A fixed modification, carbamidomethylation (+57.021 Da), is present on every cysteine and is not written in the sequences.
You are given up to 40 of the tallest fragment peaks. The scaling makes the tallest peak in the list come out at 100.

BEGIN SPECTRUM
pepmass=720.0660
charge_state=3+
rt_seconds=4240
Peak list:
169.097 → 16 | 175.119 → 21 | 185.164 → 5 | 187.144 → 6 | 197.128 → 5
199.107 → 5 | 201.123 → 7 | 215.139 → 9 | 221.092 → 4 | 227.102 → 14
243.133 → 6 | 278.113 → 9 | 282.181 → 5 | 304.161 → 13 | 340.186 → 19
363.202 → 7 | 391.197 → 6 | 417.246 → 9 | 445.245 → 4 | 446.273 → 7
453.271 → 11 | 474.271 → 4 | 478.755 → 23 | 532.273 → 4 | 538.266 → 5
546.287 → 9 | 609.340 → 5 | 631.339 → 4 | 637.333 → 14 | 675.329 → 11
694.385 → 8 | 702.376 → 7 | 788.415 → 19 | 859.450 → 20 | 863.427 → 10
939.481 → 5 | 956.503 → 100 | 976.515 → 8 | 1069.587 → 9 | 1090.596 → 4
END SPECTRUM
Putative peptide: YGGIFVPELLIPALEELER, firm, 99%
PTMs: none
Chemical formula: C102H160N22O29
Theoretical neutral mass: 2157.1722 Da
Bonds covered: 16 of 18
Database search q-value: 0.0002
Stretches of unproven order: Y1-G2, P7-E8
Fragment assignments:
- 175.119: y1+
- 304.161: y2+
- 417.246: y3+
- 546.287: y4+
- 675.329: y5+
- 788.415: y6+
- 859.450: y7+
- 956.503: y8+
- 478.755: y8++
- 1069.587: y9+
- 221.092: b2+
- 278.113: b3+
- 391.197: b4+
- 538.266: b5+
- 637.333: b6+
- 863.427: b8+
- 976.515: b9+
- 939.481: y8-NH3+
- 363.202: a4+
- 609.340: a6+
- 169.097: int(PA)
- 197.128: int(VP)
- 199.107: int(PE-CO)
- 215.139: int(EL-CO)
- 227.102: int(PE)
- 243.133: int(EL)
- 282.181: int(IPA)
- 340.186: int(PEL)
- 453.271: int(PELL)

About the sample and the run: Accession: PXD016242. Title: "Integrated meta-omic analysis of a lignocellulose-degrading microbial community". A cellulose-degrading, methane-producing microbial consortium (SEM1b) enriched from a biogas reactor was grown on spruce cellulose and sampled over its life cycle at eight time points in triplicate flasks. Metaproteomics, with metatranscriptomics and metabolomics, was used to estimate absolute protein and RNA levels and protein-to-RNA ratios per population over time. The sample: organism: SEM1b microbial consortium (Ruminiclostridium thermocellum, Coprothermobacter proteolyticus, Methanothermobacter thermautotrophicus and others); material: cells from culture; medium: spruce cellulose medium; time: 18 h. Protein digestion was performed with trypsin. Instrument = Q Exactive; fragmentation = HCD.